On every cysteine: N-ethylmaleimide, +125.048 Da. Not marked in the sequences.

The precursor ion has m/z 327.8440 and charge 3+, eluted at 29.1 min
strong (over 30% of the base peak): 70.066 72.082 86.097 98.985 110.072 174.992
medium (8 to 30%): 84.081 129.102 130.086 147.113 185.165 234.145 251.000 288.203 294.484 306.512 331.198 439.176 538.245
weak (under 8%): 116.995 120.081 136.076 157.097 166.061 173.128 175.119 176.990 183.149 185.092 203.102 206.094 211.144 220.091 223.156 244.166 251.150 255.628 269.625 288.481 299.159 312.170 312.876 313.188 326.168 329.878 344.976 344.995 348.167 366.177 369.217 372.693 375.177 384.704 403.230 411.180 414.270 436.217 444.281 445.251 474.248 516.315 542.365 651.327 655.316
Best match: PM[+15.9949]GHVLPSK (prob. 0.95)
Formula: C43H72N12O12S | Protein match: Filamin-A (cher, Q9VEN1) | Position in protein: 879-887 | Protein's organism: Drosophila melanogaster
Explained peaks:
86.097,immonium L/I
72.082,immonium V
70.066,immonium P
110.072,immonium H
129.102,y_1-H2O
331.198,y_3
84.081,immonium K-NH3
439.176,b_4
147.113,y_1
538.245,b_5
130.086,y_1-NH3
234.145,y_2
306.512,parent-CH4SO+++
183.149,internal-LP-CO
269.625,b_5++
444.281,y_4
220.091,b_4++
185.092,internal-PS
651.327,b_6
375.177,b_4-CH4SO
369.217,y_7++
474.248,b_5-CH4SO
326.168,b_6++
211.144,internal-LP
157.097,y_3-H2O++
313.188,y_3-H2O
411.180,a_4

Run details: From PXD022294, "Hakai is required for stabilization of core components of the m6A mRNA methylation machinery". Biological source: Drosophila melanogaster. Recorded for this sample: strain: S2R+; material: cells; genotype: control knockdown (lacZ dsRNA). Proteins were cut into peptides with trypsin. Instrument: Q Exactive Plus (fragmentation by HCD).